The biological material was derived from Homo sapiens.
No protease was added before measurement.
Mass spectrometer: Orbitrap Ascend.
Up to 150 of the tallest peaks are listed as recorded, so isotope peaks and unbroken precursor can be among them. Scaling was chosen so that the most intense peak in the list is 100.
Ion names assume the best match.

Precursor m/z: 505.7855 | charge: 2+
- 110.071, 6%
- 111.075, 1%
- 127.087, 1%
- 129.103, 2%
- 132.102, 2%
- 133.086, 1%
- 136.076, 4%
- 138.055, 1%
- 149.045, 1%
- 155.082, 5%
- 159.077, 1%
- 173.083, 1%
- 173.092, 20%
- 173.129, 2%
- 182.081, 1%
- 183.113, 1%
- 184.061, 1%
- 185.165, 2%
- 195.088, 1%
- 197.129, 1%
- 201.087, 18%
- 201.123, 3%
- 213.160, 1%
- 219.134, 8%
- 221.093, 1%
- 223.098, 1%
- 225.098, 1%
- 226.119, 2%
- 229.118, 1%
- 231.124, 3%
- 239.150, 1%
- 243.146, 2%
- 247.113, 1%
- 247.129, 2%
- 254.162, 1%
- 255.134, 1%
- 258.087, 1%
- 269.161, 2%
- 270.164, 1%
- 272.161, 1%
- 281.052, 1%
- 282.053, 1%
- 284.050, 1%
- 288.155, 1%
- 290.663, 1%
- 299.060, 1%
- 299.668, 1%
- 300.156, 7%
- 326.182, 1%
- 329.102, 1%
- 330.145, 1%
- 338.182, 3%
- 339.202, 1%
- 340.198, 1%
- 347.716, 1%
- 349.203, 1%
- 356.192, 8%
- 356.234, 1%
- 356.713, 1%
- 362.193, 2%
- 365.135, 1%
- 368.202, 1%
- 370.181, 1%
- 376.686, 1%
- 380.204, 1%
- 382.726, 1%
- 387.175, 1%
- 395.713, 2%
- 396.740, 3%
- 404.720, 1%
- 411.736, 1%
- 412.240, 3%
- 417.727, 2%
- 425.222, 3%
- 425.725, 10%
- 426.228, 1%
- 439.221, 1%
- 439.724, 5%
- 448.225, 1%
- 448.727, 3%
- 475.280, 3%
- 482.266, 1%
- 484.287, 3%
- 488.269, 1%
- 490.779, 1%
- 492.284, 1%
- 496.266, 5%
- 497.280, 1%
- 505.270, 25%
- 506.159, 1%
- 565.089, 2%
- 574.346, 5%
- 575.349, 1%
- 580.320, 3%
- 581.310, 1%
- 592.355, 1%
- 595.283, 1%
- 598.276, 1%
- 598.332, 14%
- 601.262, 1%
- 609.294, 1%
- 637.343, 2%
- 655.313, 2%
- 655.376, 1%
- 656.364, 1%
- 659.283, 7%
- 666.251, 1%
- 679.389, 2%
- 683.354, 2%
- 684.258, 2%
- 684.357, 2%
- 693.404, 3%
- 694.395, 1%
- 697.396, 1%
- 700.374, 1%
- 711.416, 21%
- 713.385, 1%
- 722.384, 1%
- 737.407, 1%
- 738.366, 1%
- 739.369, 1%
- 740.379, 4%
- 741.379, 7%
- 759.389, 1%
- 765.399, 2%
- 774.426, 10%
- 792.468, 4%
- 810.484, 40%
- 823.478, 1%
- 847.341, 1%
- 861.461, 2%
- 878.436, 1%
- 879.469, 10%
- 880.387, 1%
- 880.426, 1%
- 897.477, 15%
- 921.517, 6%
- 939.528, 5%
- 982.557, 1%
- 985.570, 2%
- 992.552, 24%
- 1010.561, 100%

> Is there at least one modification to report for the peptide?
Modifications to report: none.

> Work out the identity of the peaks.
132.102  y1
219.134  y2
356.192  y3
484.287  y4
598.332  y5
299.668  y5^2
711.416  y6
810.484  y7
939.528  y8
201.087  b2
300.156  b3
655.376  b6
879.469  b8
201.123  y2-H2O
338.182  y3-H2O
580.320  y5-H2O
581.310  y5-NH3
290.663  y5-H2O^2
693.404  y6-H2O
694.395  y6-NH3
792.468  y7-H2O
396.740  y7-H2O^2
921.517  y8-H2O
774.426  b7-H2O
861.461  b8-H2O
173.092  a2
272.161  a3
1010.561  precursor
185.165  internal VL-CO
213.160  internal VL
225.098  internal HS
229.118  internal EV
243.146  internal NK
380.204  internal NKH
110.071  imm(H)
111.075  imm(H) 13C

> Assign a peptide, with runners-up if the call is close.
AEVLNKHSL
Estimated confidence: high
Further peaks fit a co-eluting peptide: NPRPTAQDL (2+, m/z 506.26): y2 247.129, b3 368.202, b6 637.343, b7 765.399, b8 880.426, y8 897.477